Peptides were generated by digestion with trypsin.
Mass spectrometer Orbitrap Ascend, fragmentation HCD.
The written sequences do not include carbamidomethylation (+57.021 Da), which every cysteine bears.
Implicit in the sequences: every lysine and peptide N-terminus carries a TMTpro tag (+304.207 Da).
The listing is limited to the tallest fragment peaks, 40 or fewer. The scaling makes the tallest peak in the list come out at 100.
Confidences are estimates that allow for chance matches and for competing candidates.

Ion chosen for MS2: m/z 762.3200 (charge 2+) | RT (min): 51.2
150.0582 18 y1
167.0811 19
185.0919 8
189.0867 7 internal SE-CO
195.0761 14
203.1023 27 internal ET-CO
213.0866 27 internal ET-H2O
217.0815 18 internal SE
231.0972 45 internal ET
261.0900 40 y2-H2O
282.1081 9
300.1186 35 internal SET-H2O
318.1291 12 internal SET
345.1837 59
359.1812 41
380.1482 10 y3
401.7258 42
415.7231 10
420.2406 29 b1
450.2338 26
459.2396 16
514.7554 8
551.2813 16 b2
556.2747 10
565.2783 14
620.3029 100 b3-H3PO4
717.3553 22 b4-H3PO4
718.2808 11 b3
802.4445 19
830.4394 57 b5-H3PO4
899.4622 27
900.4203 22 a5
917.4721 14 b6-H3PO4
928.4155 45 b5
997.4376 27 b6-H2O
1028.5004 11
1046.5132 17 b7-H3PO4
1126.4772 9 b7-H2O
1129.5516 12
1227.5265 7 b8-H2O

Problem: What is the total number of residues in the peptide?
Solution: Residues: 10.

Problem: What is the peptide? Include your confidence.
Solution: DMS(ph)PLSETEM
Confidence: confident

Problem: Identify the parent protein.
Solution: Microtubule-associated protein 4 (MAP4, P27816), residues 505 to 514.